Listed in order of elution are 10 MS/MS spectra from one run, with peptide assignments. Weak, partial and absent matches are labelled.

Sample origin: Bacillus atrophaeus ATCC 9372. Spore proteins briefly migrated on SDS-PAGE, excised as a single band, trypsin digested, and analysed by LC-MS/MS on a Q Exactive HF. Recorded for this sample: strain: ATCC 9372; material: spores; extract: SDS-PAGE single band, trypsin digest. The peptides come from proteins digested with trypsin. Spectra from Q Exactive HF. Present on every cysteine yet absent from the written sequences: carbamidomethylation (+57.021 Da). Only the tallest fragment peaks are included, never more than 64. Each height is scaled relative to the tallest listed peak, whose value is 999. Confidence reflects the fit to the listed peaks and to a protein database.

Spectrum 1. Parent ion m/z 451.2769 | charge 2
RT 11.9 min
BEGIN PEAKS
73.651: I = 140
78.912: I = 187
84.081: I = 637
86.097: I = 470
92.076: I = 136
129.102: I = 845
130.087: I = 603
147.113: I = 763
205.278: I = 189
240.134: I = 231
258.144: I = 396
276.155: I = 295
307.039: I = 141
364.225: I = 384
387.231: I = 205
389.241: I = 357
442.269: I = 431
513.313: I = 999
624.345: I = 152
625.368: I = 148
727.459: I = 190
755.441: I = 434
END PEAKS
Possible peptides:
1. RLKDIEK (0.60)
Precursor neutral mass: 900.539 Da
Fragment annotation:
  147.11 y1
  276.16 y2
  389.24 y3
  513.31 b4
  755.44 b6
  129.10 y1-H2O
  130.09 y1-NH3
  258.14 y2-H2O
  364.23 y6-H2O^2
  442.27 p-H2O^2
  84.08 immonium K-NH3
  86.10 immonium L/I

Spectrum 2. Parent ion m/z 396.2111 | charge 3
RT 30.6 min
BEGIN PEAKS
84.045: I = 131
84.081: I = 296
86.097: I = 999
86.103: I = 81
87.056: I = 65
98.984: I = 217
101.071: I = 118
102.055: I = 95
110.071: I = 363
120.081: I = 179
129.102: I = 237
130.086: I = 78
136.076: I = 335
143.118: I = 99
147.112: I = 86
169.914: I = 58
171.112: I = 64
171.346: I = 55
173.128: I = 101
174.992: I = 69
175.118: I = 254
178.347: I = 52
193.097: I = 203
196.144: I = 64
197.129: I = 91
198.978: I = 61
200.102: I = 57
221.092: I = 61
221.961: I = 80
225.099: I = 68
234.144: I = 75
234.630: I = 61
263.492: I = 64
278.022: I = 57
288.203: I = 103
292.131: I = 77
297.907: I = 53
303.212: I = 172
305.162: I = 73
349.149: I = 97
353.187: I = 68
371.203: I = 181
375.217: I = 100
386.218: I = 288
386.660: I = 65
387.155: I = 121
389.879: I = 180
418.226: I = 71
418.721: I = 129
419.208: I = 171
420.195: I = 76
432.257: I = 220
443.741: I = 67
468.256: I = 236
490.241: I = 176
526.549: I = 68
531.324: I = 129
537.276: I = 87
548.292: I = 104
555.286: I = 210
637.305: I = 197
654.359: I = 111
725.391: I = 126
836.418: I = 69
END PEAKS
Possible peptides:
1. LGYQAVSPHSK (0.99)
PTMs: none | Calculated monoisotopic mass: 1185.6142 Da | Matched intensity: 49% | Cleavages seen: 9 of 10 | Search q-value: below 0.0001 | Organism: Bacillus atrophaeus | Precursor neutral mass: 1185.611 Da | Residues the ladder does not order: Y3-Q4
Fragment annotation:
  147.11 y1
  234.14 y2
  371.20 y3
  468.26 y4
  234.63 y4^2
  555.29 y5
  654.36 y6
  725.39 y7
  537.28 y10^2
  171.11 b2
  129.10 y1-H2O
  130.09 y1-NH3
  353.19 y3-H2O
  836.42 y8-NH3
  418.23 y8-H2O^2
  418.72 y8-NH3^2
  143.12 a2
  349.15 int. GYQ
  84.05 immonium Q-NH3
  84.08 immonium K-NH3
  86.10 immonium L/I
  101.07 immonium Q
  110.07 immonium H
  136.08 immonium Y

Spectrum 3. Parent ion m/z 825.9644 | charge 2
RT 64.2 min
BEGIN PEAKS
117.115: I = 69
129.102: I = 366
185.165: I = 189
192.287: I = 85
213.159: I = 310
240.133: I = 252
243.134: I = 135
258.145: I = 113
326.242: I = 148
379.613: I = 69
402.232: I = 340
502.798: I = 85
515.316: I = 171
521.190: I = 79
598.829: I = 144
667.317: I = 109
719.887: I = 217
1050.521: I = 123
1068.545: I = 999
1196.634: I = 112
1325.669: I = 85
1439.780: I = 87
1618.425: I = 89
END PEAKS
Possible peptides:
1. LVIEKPFGHDLPSAK (0.90)
PTMs: none | Calculated monoisotopic mass: 1649.9141 Da | Matched intensity: 87% | Cleavages seen: 6 of 14 | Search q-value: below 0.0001 | Organism: Bacillus atrophaeus | Precursor neutral mass: 1649.914 Da | Residues the ladder does not order: L1-V2, P6-D10, P12-K15
Fragment annotation:
  402.23 y4
  515.32 y5
  1068.55 y10
  1196.63 y11
  598.83 y11^2
  1325.67 y12
  719.89 y13^2
  213.16 b2
  326.24 b3
  129.10 y1-H2O
  1050.52 y10-H2O
  185.17 a2
  240.13 int. EK-H2O
  243.13 int. IE
  258.15 int. EK
  667.32 int. PFGHDL

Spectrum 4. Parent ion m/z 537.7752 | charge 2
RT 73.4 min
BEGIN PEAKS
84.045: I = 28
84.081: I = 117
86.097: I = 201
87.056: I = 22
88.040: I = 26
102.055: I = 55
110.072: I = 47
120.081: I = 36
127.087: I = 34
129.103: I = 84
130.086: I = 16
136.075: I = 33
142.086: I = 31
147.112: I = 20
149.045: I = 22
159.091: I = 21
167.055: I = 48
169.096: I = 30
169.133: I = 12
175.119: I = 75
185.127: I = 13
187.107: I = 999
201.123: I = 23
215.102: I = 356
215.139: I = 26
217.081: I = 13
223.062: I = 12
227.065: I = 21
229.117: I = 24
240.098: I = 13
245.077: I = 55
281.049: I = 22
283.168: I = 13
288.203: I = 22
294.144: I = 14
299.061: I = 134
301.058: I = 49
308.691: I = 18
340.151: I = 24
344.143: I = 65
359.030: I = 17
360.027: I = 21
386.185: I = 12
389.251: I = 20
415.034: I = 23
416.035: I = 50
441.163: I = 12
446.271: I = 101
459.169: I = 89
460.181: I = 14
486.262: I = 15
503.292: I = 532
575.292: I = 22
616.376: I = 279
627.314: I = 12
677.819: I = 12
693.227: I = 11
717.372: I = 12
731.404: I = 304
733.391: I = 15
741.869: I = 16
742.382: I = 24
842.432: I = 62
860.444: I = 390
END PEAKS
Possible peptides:
1. DVEDLGGTLR (0.99)
PTMs: none | Calculated monoisotopic mass: 1073.5353 Da | Matched intensity: 77% | Cleavages seen: 8 of 9 | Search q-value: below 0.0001 | Organism: Bacillus atrophaeus | Precursor neutral mass: 1073.536 Da | Residues the ladder does not order: D1-V2
Fragment annotation:
  175.12 y1
  288.20 y2
  389.25 y3
  446.27 y4
  503.29 y5
  616.38 y6
  308.69 y6^2
  731.40 y7
  860.44 y8
  215.10 b2
  344.14 b3
  459.17 b4
  486.26 y5-NH3
  842.43 y8-H2O
  441.16 b4-H2O
  88.04 a1
  187.11 a2
  201.12 int. VE-CO
  215.14 int. TL
  217.08 int. ED-CO
  227.07 int. ED-H2O
  229.12 int. VE
  245.08 int. ED
  84.05 immonium E-H2O
  86.10 immonium L/I
  102.06 immonium E

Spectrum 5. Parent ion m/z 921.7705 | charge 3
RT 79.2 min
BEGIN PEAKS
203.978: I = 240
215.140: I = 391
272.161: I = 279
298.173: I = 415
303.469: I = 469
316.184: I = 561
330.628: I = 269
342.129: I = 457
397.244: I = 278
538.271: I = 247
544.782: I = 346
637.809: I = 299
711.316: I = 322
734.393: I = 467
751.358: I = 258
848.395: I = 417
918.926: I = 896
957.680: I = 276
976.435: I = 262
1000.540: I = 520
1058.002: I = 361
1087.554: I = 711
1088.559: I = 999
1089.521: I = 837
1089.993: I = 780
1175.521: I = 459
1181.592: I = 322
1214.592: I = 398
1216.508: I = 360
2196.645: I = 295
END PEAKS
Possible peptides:
1. TLTVGNPEDPNTYM[+15.9949]GPVIHQASYDK (0.90)
PTMs: oxidation on M14 | Calculated monoisotopic mass: 2762.2858 Da | Matched intensity: 33% | Cleavages seen: 7 of 24 | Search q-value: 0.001 | Organism: Bacillus atrophaeus | Precursor neutral mass: 2762.290 Da | Residues the ladder does not order: T1-L2, V4-E8, P10-M14, G15-I18, Q20-K25
Fragment annotation:
  711.32 y6
  848.40 y7
  1214.59 y11
  918.93 y16^2
  976.44 y17^2
  215.14 b2
  316.18 b3
  298.17 b3-H2O
  397.24 b4-H2O
  342.13 int. PED

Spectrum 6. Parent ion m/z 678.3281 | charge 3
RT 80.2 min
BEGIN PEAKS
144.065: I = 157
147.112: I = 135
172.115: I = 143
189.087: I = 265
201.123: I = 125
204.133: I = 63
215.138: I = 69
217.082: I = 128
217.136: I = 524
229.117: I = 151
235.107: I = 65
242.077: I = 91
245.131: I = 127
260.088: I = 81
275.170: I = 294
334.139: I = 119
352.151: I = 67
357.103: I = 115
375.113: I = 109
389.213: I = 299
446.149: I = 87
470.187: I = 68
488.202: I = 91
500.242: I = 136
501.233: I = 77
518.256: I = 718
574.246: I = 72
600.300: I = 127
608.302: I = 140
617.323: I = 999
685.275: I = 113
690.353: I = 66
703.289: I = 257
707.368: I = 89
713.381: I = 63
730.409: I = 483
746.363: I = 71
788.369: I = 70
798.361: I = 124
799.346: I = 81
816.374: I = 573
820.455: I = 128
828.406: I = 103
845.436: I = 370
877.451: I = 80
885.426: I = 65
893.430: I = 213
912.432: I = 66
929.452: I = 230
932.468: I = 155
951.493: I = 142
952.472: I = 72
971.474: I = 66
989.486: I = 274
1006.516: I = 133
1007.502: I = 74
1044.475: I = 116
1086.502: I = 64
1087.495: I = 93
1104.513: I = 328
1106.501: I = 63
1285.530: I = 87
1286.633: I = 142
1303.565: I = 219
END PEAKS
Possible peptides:
1. DTNDKELLDGSDLVENGAK (0.99)
PTMs: none | Calculated monoisotopic mass: 2031.9597 Da | Matched intensity: 71% | Cleavages seen: 15 of 18 | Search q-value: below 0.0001 | Organism: Bacillus atrophaeus | Precursor neutral mass: 2031.962 Da | Residues the ladder does not order: D1-T2, N3-D4, G17-A18
Fragment annotation:
  147.11 y1
  275.17 y3
  389.21 y4
  518.26 y5
  617.32 y6
  730.41 y7
  845.44 y8
  932.47 y9
  989.49 y10
  1104.51 y11
  217.08 b2
  446.15 b4
  574.25 b5
  703.29 b6
  352.15 b6^2
  816.37 b7
  929.45 b8
  1044.48 b9
  1303.57 b12
  201.12 y2-NH3
  500.24 y5-H2O
  501.23 y5-NH3
  600.30 y6-NH3
  713.38 y7-NH3
  828.41 y8-NH3
  971.47 y10-H2O
  1086.50 y11-H2O
  1087.50 y11-NH3
  685.28 b6-H2O
  798.36 b7-H2O
  799.35 b7-NH3
  912.43 b8-NH3
  189.09 a2
  229.12 int. LD
  242.08 int. DGS-H2O
  260.09 int. DGS
  375.11 int. DGSD
Likely also present: MLEDEKPTHMLVAFDAGK (3+), giving y2 204.13, b2 245.13, y6 608.30, y7 707.37, y8 820.46, y9 951.49

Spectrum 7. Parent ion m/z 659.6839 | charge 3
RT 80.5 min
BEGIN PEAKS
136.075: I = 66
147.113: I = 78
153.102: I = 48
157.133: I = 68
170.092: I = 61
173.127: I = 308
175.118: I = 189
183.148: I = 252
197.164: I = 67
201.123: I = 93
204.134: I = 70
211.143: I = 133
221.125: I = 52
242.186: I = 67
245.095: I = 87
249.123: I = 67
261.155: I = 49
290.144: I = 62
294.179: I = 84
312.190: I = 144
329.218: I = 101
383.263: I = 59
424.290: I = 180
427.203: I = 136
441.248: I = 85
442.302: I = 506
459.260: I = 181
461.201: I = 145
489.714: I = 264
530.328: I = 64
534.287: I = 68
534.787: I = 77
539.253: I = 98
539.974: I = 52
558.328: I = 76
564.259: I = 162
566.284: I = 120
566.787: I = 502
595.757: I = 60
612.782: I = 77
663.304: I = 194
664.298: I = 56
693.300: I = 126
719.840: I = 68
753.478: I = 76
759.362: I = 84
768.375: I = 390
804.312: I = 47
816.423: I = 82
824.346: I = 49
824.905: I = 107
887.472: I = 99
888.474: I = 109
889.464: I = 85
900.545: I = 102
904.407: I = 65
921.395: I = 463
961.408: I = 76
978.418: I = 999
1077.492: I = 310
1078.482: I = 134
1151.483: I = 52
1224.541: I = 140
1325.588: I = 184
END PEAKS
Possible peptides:
1. SLKLPITFVGPMEHHDR (0.99)
PTMs: none | Calculated monoisotopic mass: 1976.0302 Da | Matched intensity: 72% | Cleavages seen: 15 of 16 | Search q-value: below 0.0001 | Organism: Bacillus atrophaeus | Precursor neutral mass: 1976.030 Da | Residues the ladder does not order: S1-L2
Fragment annotation:
  175.12 y1
  290.14 y2
  427.20 y3
  564.26 y4
  693.30 y5
  824.35 y6
  921.40 y7
  461.20 y7^2
  978.42 y8
  489.71 y8^2
  1077.49 y9
  539.25 y9^2
  1224.54 y10
  612.78 y10^2
  1325.59 y11
  663.30 y11^2
  719.84 y12^2
  768.38 y13^2
  824.91 y14^2
  201.12 b2
  329.22 b3
  442.30 b4
  753.48 b7
  900.55 b8
  961.41 y8-NH3
  759.36 y13-H2O^2
  312.19 b3-NH3
  424.29 b4-H2O
  173.13 a2
  183.15 int. LP-CO
  211.14 int. LP
  242.19 int. LK
  249.12 int. TF
  459.26 int. PITF
  558.33 int. PITFV

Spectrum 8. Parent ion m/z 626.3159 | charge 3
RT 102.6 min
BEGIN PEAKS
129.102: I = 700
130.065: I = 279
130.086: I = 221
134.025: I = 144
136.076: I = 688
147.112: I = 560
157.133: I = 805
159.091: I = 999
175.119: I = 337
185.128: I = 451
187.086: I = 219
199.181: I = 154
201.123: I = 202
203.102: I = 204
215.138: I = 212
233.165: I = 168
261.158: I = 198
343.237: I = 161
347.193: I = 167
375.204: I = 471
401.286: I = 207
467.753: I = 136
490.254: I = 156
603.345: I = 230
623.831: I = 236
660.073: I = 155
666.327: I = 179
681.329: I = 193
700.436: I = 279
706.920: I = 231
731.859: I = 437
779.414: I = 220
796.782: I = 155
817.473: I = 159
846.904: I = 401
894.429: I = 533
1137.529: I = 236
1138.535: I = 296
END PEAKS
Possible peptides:
1. ALTETDGDMDKAIDLLR (0.90)
PTMs: none | Calculated monoisotopic mass: 1875.9248 Da | Matched intensity: 33% | Cleavages seen: 7 of 16 | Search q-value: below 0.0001 | Organism: Bacillus atrophaeus | Precursor neutral mass: 1875.926 Da | Residues the ladder does not order: A1-L2, T3-E4, T5-D6, G7-K11, A12-I13
Fragment annotation:
  175.12 y1
  401.29 y3
  700.44 y6
  623.83 y11^2
  731.86 y13^2
  846.90 y15^2
  185.13 b2
  681.33 b13^2
  894.43 y16-H2O^2
  157.13 a2

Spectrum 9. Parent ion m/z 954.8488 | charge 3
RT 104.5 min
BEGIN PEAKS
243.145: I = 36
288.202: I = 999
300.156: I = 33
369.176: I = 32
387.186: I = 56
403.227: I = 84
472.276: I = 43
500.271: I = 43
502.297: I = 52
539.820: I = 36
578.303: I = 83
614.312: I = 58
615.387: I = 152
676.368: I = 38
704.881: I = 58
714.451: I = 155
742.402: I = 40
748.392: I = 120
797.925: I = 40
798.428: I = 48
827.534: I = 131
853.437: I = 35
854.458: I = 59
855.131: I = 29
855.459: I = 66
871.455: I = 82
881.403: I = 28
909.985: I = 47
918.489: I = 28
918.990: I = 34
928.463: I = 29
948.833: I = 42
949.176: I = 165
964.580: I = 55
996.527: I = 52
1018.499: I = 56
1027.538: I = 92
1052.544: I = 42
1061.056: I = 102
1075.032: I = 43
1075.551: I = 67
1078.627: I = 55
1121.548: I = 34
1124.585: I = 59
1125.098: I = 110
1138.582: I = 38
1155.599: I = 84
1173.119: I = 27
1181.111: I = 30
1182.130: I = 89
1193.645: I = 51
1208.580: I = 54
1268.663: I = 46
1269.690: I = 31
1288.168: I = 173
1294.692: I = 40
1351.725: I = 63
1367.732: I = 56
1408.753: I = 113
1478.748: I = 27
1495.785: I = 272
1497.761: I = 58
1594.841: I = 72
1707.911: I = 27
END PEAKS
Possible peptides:
1. LADSLNKEGVQLVSGGTDNHLVLVDLR (0.99)
PTMs: none | Calculated monoisotopic mass: 2861.5247 Da | Matched intensity: 95% | Cleavages seen: 23 of 26 | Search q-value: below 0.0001 | Organism: Bacillus atrophaeus | Precursor neutral mass: 2861.525 Da | Residues the ladder does not order: L1-D3, L26-R27
Fragment annotation:
  288.20 y2
  403.23 y3
  502.30 y4
  615.39 y5
  714.45 y6
  827.53 y7
  964.58 y8
  1078.63 y9
  539.82 y9^2
  1193.65 y10
  1294.69 y11
  1351.73 y12
  676.37 y12^2
  1408.75 y13
  704.88 y13^2
  1495.79 y14
  748.39 y14^2
  1594.84 y15
  797.93 y15^2
  1707.91 y16
  854.46 y16^2
  918.49 y17^2
  996.53 y19^2
  1061.06 y20^2
  1125.10 y21^2
  1182.13 y22^2
  855.13 y24^3
  300.16 b3
  387.19 b4
  500.27 b5
  614.31 b6
  742.40 b7
  871.46 b8
  928.46 b9
  1027.54 b10
  1155.60 b11
  578.30 b11^2
  1268.66 b12
  1367.73 b13
  1018.50 b20^2
  1075.03 b21^2
  1124.59 b22^2
  1181.11 b23^2
  1288.17 b25^2
  1478.75 y14-NH3
  909.99 y17-NH3^2
  1052.54 y20-NH3^2
  1173.12 y22-H2O^2
  369.18 b4-H2O
  853.44 b8-H2O
  1138.58 b11-NH3
  472.28 a5
  948.83 p-H2O^3
  949.18 p-NH3^3
  243.15 int. NK
  798.43 y15^2 13C
  855.46 y24^3 13C
  918.99 y17^2 13C

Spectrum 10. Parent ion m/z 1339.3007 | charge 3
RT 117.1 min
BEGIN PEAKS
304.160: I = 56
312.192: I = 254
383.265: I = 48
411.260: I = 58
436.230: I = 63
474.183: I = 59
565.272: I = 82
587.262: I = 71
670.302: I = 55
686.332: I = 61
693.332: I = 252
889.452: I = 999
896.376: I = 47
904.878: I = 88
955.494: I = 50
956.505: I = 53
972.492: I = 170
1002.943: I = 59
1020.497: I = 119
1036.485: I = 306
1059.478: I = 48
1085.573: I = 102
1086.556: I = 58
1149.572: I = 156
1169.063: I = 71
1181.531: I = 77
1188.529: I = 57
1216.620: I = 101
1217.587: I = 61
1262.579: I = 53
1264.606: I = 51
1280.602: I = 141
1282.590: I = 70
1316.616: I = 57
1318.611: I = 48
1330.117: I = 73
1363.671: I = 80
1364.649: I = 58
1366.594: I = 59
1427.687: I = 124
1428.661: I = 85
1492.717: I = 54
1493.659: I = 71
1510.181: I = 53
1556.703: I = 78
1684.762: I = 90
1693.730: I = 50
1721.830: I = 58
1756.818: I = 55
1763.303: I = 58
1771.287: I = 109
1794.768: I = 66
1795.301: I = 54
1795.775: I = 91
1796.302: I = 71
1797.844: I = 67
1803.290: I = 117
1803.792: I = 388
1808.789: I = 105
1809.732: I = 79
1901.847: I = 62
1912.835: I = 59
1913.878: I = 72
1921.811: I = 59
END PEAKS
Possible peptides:
1. TLPVPMMNIVNGGEHADNNVDIQEFMIM[+15.9949]PVGAENFR (0.90)
PTMs: oxidation on M28 | Calculated monoisotopic mass: 4014.8737 Da | Matched intensity: 60% | Cleavages seen: 14 of 35 | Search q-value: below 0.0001 | Organism: Bacillus atrophaeus | Precursor neutral mass: 4014.880 Da | Residues the ladder does not order: T1-P3, P5-I9, V10-D21, P29-V30, G31-A32, N34-R36
Fragment annotation:
  436.23 y3
  565.27 y4
  693.33 y6
  889.45 y8
  1036.49 y9
  1149.57 y10
  1280.60 y11
  1427.69 y12
  1556.70 y13
  1684.76 y14
  1797.84 y15
  1510.18 y27^2
  1803.29 y32^2
  312.19 b3
  411.26 b4
  972.49 y9-CH4SO
  1085.57 y10-CH4SO
  1216.62 y11-CH4SO
  1492.72 y13-CH4SO
  1366.59 y24-NH3^2
  383.27 a4
  474.18 int. PMMN
  670.30 int. PVPMMN
  686.33 int. PMMNIV
  1803.79 y32^2 13C